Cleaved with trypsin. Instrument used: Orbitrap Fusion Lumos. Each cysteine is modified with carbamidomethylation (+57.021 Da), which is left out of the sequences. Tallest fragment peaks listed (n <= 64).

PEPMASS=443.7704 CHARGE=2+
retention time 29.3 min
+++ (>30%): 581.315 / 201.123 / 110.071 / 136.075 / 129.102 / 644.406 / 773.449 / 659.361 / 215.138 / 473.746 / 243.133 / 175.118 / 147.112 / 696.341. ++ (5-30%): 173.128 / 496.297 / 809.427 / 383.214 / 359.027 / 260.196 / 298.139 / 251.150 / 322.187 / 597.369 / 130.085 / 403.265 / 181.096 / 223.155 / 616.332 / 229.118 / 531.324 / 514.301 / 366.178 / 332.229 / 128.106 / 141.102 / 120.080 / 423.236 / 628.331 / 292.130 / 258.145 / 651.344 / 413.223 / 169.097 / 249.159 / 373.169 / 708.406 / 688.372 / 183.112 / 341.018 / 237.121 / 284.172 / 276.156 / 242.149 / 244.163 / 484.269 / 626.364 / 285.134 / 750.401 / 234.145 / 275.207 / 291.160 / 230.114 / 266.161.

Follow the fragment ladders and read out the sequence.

Precursor neutral mass is 885.526 Da (m/z 443.7704, charge state 2+).

y ladder from the C-terminus, baseline water + proton = 19.018:
y1 147.112: +128.094 = K
y2 275.207: +128.095 = K
y3 332.229: +57.022 = G
y4 403.265: +71.036 = A
y5 531.324: +128.059 = Q
y6 644.406: +113.082 = L/I
y7 773.449: +129.043 = E
Remainder from the last y ion to MH+: 113.08 = L/I

The matched peptide is IELQAGKK, calculated mass 885.528 Da. The ladders do not distinguish L from I.

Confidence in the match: 99%
What each peak is: [(129.10, "y1-H2O+"), (130.09, "y1-NH3+"), (147.11, "y1+"), (215.14, "a2+"), (243.13, "b2+"), (275.21, "y2+"), (332.23, "y3+"), (403.27, "y4+"), (514.30, "y5-NH3+"), (531.32, "y5+"), (644.41, "y6+"), (773.45, "y7+")]